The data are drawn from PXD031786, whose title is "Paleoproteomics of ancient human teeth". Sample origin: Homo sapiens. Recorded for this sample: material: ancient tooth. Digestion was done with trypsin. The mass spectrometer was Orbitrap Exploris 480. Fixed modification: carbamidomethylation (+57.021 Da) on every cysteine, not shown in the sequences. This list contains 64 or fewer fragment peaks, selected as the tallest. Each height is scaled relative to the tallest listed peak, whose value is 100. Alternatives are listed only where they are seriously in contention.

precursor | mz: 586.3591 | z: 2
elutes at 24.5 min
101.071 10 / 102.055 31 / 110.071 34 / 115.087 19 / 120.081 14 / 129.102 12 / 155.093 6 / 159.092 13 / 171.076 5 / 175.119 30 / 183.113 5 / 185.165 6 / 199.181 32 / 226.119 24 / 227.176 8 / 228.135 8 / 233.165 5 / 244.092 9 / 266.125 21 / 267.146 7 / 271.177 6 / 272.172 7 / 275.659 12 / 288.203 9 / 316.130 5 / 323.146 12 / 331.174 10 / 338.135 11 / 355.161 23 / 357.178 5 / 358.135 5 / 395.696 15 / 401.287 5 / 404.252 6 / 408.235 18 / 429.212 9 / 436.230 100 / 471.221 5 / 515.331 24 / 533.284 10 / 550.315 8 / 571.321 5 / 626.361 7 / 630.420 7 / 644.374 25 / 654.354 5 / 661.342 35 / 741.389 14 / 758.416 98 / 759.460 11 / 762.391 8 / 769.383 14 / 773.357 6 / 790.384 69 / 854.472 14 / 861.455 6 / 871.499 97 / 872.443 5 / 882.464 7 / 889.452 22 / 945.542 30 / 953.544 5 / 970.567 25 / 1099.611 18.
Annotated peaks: y3 +KEK = 404.252, y5 +LI = 630.420, y6 +E = 759.460, y7 +W = 945.542, b2 +II = 227.176, y1-18 = 129.102, a2 = 199.181, imm(E) = 102.055, imm(W) = 159.092
Ranked matches:
1. IIWELIKEK | 90%
Monoisotopic mass: 1170.7012 Da
Precursor error: +2.0 ppm
Backbone bonds with an ion: 4 of 8
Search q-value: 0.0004
Species: Homo sapiens
Precursor neutral mass: 1170.704 Da
Order not fixed by the main ion series: K7-K9
Another precursor seems to contribute: HQGLPQEVLNENLLR/3 at m/z 587.32, with y1 = 175.119, b2 = 266.125, y2 = 288.203, b3 = 323.146, y3 = 401.287, b4 = 436.230, y4 = 515.331, b5 = 533.284, y5 = 644.374, b6 = 661.342, y6 = 758.416, b7 = 790.384, y7 = 871.499, b8 = 889.452, y8 = 970.567, y9 = 1099.611